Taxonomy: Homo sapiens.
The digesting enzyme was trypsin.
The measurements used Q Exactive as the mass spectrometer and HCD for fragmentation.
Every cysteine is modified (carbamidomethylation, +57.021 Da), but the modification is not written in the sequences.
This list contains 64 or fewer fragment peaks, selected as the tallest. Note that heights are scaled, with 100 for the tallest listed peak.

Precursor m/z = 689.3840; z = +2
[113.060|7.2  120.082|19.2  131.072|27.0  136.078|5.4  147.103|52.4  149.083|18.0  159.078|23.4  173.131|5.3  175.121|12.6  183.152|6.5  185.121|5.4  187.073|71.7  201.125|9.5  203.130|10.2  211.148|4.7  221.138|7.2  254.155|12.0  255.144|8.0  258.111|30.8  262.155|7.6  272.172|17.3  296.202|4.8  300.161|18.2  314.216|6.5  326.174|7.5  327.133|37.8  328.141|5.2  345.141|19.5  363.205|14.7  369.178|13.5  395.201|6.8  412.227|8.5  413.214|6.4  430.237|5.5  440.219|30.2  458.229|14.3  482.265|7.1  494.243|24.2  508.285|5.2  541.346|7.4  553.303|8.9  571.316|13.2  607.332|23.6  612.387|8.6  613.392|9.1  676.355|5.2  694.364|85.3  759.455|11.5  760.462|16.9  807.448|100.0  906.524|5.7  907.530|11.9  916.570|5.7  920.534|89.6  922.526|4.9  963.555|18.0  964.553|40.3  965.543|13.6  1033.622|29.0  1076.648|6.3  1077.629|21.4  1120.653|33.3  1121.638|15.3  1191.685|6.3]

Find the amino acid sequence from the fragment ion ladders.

The precursor ion (m/z 689.3840, charge 2+) has a neutral mass of 1376.753 Da.

We read the y series from the C-terminus, starting from water plus a proton (19.018):
y1 175.121: +156.103 = R
y2 262.155: +87.034 = S
y3 363.205: +101.050 = T
y4 494.243: +131.038 = M
y5 607.332: +113.089 = L/I
y6 694.364: +87.032 = S
y7 807.448: +113.084 = L/I
y8 920.534: +113.086 = L/I
y9 1033.622: +113.088 = L/I
y10 1120.653: +87.031 = S
y11 1191.685: +71.032 = A
What is left from the last y ion to MH+: 186.08 = a gap, perhaps W, or A + D, or E + G

Take a proton (1.007) as the start and read the b series from the N-terminus:
b ion 187.073: +186.066 = a gap, perhaps W, or A + D, or E + G
b ion 258.111: +71.038 = A
b ion 345.141: +87.030 = S
b ion 458.229: +113.088 = L/I
b ion 571.316: +113.087 = L/I

So far the sequence reads [186.066 Da]ASLLLSLMTSR, with masses in place of the unread parts. Leu and Ile weigh the same, so both are written L.

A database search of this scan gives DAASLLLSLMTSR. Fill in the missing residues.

The gap of 186.066 is DA, calculated 186.064.
Whole peptide: calculated 1376.733 Da, measured 1376.753.

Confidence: 0.99
Matched peaks:
159.08 → a2
173.13 → internal-SL-CO
175.12 → y1
187.07 → b2
201.13 → internal-SL
258.11 → b3
262.16 → y2
327.13 → b4-H2O
345.14 → b4
363.21 → y3
430.24 → a5
440.22 → b5-H2O
458.23 → b5
494.24 → y4
553.30 → b6-H2O
571.32 → b6
607.33 → y5
676.36 → y6-H2O
694.36 → y6
807.45 → y7
920.53 → y8
1033.62 → y9
1120.65 → y10
1191.69 → y11